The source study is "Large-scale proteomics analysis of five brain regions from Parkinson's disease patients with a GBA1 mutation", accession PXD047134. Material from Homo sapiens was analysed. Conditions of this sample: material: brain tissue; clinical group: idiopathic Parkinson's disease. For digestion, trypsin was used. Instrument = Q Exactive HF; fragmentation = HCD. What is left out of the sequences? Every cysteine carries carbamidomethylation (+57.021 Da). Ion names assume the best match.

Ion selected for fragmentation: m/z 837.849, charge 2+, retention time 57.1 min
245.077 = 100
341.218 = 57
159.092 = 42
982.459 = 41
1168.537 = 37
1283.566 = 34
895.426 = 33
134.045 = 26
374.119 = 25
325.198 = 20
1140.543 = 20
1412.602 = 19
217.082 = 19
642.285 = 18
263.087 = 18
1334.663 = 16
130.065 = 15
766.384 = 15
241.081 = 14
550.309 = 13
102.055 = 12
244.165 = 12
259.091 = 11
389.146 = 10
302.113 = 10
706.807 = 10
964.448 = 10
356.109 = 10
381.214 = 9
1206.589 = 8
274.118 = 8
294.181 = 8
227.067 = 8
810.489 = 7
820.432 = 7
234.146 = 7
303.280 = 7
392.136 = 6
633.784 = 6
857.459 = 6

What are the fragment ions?
134.045 y(1), 263.087 y(2), 325.198 b(3), 550.309 b(5), 766.384 b(7), 895.426 b(8), 982.459 b(9), 1168.537 b(10), 1283.566 b(11), 642.285 b(11)²⁺, 1412.602 b(12), 706.807 b(12)²⁺, 245.077 y(2)-H2O, 374.119 y(3)-H2O, 964.448 b(9)-H2O, 1140.543 a(10), 217.082 int. SE, 241.081 int. EE-H2O, 259.091 int. EE, 274.118 int. SW, 302.113 int. WD, 389.146 int. SWD, 102.055 imm E, 159.092 imm W

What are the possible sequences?
- APRPQSEESWDEED (99%)